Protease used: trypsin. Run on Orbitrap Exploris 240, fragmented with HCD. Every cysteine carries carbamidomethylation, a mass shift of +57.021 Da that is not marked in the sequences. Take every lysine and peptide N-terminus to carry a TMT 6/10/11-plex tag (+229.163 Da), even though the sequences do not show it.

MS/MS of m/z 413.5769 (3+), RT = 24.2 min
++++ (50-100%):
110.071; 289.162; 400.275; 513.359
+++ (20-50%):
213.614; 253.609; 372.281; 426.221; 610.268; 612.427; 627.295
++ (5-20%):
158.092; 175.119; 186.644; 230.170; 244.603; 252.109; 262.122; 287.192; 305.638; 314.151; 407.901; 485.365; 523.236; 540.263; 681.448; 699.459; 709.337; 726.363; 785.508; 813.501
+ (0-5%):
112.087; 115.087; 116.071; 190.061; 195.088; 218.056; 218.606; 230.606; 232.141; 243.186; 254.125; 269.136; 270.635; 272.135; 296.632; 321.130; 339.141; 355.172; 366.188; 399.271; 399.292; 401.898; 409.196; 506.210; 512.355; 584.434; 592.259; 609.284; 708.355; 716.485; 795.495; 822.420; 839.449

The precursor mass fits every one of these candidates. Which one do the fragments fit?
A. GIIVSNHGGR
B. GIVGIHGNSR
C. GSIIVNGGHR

Candidate A: GIIVSNHGGR.

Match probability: 99%
Peak annotations: {"110.071": "Imm-H", "112.087": "Imm-R-NH3", "158.092": "y1-NH3", "175.119": "y1", "195.088": "HG internal", "213.614": "y4++", "230.170": "tag ion", "232.141": "y2", "252.109": "NH internal", "262.122": "y5-NH3++", "270.635": "y5++", "272.135": "y3-NH3", "287.192": "b1", "289.162": "y3", "305.638": "y6-NH3++", "314.151": "y6++", "321.130": "SNH-H2O internal", "339.141": "SNH internal", "355.172": "y7-NH3++", "372.281": "a2", "400.275": "b2", "407.901": "prec-NH3+++", "409.196": "y4-NH3", "426.221": "y4", "485.365": "a3", "513.359": "b3", "523.236": "y5-NH3", "540.263": "y5", "584.434": "a4", "609.284": "y6-H2O", "610.268": "y6-NH3", "612.427": "b4", "627.295": "y6", "681.448": "b5-H2O", "699.459": "b5", "708.355": "y7-H2O", "709.337": "y7-NH3", "726.363": "y7", "785.508": "a6", "795.495": "b6-H2O", "813.501": "b6", "822.420": "y8-NH3", "839.449": "y8"}